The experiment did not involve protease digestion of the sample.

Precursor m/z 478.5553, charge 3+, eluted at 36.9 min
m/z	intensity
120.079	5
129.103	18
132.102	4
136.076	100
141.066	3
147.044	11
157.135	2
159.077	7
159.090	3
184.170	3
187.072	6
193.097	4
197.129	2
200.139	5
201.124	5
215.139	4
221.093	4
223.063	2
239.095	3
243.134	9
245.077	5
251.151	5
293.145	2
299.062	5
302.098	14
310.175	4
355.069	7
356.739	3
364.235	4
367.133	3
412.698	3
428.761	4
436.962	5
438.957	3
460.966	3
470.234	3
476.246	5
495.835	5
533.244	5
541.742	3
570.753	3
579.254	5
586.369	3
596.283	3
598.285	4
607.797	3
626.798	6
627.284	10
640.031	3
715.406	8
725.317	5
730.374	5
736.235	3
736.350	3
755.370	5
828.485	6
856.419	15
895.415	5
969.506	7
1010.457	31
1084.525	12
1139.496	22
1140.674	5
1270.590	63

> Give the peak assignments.
y1 = 132.102, y5 = 627.284, y6 = 755.370, y7 = 856.419, y8 = 969.506, y9 = 1084.525, y11 = 1270.590, b2 = 221.093, y2-H2O = 243.134, y8-H2O²⁺ = 476.246, y10-H2O²⁺ = 598.285, y11-H2O²⁺ = 626.798, a2 = 193.097, int GE-CO = 159.077, int GE = 187.072, int LT-H2O = 197.129, int LT = 215.139, int ED = 245.077, int GED = 302.098, Y immonium = 136.076

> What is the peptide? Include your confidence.
  YGEDLTKNHDEL (confidence 99%)

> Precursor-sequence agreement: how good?
The calculated value is m/z 478.5563, and the resulting error is -2.1 ppm.